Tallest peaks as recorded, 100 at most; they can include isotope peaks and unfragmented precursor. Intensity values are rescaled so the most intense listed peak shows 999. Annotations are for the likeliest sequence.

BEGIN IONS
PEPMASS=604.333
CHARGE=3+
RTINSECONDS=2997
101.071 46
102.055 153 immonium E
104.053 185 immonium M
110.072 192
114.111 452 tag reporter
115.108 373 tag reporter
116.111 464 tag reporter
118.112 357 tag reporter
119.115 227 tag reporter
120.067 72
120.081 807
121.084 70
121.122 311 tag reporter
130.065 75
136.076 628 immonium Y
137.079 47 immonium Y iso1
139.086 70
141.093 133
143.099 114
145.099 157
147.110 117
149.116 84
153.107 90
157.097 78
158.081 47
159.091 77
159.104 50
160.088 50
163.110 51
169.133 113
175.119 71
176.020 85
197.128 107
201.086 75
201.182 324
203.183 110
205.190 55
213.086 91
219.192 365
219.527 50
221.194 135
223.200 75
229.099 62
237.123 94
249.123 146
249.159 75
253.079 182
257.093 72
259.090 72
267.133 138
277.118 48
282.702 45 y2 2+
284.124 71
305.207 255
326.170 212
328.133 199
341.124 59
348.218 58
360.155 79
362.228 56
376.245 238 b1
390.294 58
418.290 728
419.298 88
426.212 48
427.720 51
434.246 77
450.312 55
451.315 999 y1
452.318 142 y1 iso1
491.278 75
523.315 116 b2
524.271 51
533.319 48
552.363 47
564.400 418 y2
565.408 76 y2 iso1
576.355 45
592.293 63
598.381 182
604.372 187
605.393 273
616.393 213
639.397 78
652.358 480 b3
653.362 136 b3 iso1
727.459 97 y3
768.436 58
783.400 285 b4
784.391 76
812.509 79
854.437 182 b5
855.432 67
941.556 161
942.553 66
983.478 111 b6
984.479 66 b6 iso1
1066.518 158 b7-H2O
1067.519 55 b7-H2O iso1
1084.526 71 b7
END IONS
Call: [iTRAQ8plex]-AFEMAETYIK[iTRAQ8plex], 99%
PTMs: an iTRAQ 8-plex tag on the N-terminus and an iTRAQ 8-plex tag on K10; Chemical formula: C69[13C]14H131N17[15N]2O23S; Monoisotopic mass: 1809.9796 Da; Backbone bonds with an ion: 9 of 9; Protein: Gelsolin (C7M84_011321, A0A3R7MUZ7); Residues: 680-689; Residues the ladder does not order: none

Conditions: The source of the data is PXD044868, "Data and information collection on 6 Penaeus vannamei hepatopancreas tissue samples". Source organism: Penaeus vannamei. The protease used was trypsin. Measurements were performed with Q Exactive HF as the instrument.